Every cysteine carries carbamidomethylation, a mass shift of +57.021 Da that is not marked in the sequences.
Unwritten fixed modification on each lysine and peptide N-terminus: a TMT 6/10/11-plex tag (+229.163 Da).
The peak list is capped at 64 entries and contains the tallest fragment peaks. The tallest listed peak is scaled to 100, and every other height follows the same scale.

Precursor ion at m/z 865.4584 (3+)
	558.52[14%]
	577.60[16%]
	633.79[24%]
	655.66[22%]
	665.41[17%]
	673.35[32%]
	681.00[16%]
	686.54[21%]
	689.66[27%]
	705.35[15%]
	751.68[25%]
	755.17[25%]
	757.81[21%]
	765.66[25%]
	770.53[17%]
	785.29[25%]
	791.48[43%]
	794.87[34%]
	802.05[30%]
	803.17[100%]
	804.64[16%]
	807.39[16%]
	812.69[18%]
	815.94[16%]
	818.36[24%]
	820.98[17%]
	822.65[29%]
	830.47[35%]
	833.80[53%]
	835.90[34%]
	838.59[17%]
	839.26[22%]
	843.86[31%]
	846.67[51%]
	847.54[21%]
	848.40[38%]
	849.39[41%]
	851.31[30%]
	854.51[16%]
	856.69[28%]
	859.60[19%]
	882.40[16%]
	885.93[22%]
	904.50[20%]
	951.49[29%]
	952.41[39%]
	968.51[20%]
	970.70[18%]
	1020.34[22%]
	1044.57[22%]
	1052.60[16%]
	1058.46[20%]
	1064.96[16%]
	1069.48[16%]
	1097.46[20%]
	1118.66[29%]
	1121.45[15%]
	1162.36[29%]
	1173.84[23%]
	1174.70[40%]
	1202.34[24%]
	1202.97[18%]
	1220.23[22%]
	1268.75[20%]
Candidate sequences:
1. AEAGPVTLGTTVDTTHLENVSPR (0.99)
Calculated monoisotopic mass: 2593.3550 Da
Precursor error: -0.6 ppm
Matched intensity: 13%
Cleavages seen: 7 of 22
Species: Homo sapiens
Order not fixed by the main ion series: A1-P5, V6-L8, G9-V12, D13-T14, H16-V20, P22-R23
Labelled peaks:
951.49 → y8
1052.60 → y9 +T
1268.75 → y11 +DT
970.70 → y18++
968.51 → b8
822.65 → b15++
1118.66 → b20++
1162.36 → b21++ +S
859.60 → precursor-H2O+++

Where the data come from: Derived from Homo sapiens. Recorded for this sample: fraction: 18. Proteins were cut into peptides with trypsin. The instrument in this experiment was Orbitrap Fusion Lumos; ions were fragmented by CID. Fragment masses are of low resolution, good to about 0.5 m/z.